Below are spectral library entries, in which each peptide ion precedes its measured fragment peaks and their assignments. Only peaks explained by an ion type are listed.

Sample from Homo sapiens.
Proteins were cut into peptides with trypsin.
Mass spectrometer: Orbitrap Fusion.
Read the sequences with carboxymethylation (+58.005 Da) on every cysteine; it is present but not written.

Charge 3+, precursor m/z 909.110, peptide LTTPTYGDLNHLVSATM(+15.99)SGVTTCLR
110.072 17 imm(H)
136.076 20 imm(Y)
187.144 32 a2
197.129 64 b2-H2O
215.139 27 b2
298.177 63 b3-H2O
651.320 57 y5
750.383 21 y6
807.406 44 y7
894.440 69 y8
977.482 13 y9-CH4SO
1016.497 14 y19-NH3^2
1024.997 19 y19^2
1025.503 38 y19^2 iso1
1041.474 19 y9
1106.525 32 y20^2
1142.516 25 y10
1173.585 33 y22-CH4SO^2
1174.082 57 y22-CH4SO^2 iso1
1196.568 17 b11-NH3
1205.577 59 y22^2
1206.076 100 y22^2 iso1
1236.587 25 y12-CH4SO
1300.604 40 y12
1335.664 23 y13-CH4SO
1399.657 22 y13
Estimated probability: 99%